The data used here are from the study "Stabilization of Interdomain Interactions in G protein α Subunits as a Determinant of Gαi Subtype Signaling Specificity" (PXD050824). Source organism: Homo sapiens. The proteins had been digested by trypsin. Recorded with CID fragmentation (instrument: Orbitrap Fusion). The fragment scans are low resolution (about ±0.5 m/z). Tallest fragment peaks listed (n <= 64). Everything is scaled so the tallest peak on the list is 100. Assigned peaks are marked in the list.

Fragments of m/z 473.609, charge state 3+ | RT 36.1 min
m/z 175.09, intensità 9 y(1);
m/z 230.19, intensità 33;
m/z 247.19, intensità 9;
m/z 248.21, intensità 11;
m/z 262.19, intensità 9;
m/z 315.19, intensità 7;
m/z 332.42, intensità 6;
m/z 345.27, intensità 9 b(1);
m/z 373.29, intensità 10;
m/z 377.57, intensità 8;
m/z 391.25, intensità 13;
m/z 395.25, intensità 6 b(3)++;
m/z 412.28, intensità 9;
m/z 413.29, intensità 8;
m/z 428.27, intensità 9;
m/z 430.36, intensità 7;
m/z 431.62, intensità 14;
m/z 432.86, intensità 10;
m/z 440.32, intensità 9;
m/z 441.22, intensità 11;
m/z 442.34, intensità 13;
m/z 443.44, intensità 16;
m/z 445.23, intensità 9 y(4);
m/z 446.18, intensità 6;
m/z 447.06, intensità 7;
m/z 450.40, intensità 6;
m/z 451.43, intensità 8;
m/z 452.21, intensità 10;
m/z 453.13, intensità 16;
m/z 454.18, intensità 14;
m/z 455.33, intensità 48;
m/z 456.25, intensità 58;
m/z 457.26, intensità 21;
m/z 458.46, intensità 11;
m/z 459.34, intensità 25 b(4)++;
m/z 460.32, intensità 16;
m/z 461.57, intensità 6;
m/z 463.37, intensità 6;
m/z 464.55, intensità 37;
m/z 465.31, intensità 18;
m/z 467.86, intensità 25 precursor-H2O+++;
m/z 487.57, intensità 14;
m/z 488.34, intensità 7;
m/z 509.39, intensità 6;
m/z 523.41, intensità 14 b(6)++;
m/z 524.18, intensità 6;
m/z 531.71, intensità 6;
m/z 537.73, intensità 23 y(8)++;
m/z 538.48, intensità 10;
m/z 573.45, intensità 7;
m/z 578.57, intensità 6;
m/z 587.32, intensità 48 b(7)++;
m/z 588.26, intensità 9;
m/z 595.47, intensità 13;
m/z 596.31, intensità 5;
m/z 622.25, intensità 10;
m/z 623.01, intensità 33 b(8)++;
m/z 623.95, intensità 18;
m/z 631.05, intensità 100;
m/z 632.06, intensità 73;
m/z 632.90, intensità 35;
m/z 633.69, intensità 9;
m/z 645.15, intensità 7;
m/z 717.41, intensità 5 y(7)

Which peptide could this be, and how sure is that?
* (tmt)-DK(tmt)SQGAQAR	99%

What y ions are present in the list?
y1, y4, y7 and y8.

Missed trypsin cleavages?
1 in total, after K2.

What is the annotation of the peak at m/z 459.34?
It is b(4)++ at m/z 459.34: the first 4 residues (DKSQ), charge 2+.